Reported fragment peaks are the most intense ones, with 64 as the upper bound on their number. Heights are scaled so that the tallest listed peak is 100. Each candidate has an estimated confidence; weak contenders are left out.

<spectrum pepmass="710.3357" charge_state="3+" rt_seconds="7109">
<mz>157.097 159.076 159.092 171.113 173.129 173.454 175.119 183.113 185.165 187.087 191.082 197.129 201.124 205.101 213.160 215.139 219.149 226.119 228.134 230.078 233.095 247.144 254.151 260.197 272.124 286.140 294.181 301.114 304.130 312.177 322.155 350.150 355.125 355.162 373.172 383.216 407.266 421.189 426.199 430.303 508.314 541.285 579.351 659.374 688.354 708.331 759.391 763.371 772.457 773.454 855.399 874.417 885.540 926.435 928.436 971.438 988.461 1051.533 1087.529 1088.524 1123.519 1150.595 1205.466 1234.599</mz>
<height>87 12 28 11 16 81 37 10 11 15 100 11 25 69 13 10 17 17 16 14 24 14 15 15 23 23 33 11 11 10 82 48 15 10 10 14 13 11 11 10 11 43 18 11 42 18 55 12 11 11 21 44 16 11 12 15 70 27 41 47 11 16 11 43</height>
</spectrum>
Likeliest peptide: TMEENMDKVDEDIATLFK (very likely, 90%)
PTMs: none
Calculated mass: 2127.9704 Da
Explained intensity: 16%
Bonds covered: 7 of 17
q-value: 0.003
From protein: Pyruvate synthase (nifJ, D5RD18)
Position in protein: 903-920
Precursor neutral mass: 2127.985 Da
Residues the ladder does not order: T1-M2, E3-K8, D10-I13, F17-K18
Assignments:
  205.101 a2
  233.095 b2
  294.181 y2
  407.266 y3
  508.314 y4
  579.351 y5
  688.354 y12-H2O^2
  1051.533 y9
  1150.595 y10

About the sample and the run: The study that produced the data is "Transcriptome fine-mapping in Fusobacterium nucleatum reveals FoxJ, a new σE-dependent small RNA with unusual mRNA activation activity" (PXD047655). The sample originates from Fusobacterium nucleatum subsp. nucleatum ATCC 23726. Experimental condition: strain: ATCC 23726; material: cells; genome: NZ_CP028109.1. enzyme=trypsin. For these measurements the instrument was Orbitrap Fusion and fragmentation was done by HCD.